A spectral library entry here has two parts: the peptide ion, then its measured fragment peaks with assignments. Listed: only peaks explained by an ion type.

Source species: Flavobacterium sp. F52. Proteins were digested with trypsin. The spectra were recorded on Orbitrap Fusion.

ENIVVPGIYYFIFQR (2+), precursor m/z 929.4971
244.097:15 "b2"
339.165:18 "b3-H2O"
357.176:44 "b3"
428.247:6 "a4"
438.233:28 "b4-H2O"
450.249:7 "y3"
456.242:100 "b4"
527.316:7 "a5"
537.304:12 "b5-H2O"
555.310:64 "b5"
652.346:22 "y10^2+"
701.875:9 "y11^2+"
710.398:9 "y5"
1206.651:5 "y9"
1303.680:55 "y10"
Conf.: 0.99

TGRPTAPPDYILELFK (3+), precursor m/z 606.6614
310.137:2 "internal PPD"
341.188:11 "b7^2+"
389.712:4 "b8^2+"
447.224:4 "b9^2+"
463.270:3 "y7^2+"
528.756:11 "b10^2+"
536.309:3 "y4"
556.318:15 "a6"
569.310:2 "y9^2+"
584.313:100 "b6"
617.836:63 "y10^2+"
649.388:32 "y5"
681.361:4 "b7"
706.359:2 "b13^2+"
762.481:8 "y6"
893.442:11 "b9"
925.530:6 "y7"
1040.562:7 "y8"
1137.614:5 "y9"
Conf.: 0.99